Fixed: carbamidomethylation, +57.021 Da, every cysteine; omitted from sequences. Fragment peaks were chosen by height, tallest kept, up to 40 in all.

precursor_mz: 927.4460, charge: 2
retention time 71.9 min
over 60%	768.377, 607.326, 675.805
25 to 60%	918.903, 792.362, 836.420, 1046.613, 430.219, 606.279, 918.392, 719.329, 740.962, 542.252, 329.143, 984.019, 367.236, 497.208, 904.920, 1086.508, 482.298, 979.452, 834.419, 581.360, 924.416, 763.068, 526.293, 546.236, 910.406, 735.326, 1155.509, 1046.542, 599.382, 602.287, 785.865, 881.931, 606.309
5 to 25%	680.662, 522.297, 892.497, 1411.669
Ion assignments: y5 606.309, y7 792.362, y9 1086.508, y12 1411.669, b7 768.377
Top candidate: EVVDPEVFFN[Deamidated]ATGCLR
Certainty: 0.45

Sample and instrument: Digestion: trypsin. Acquired on Q Exactive.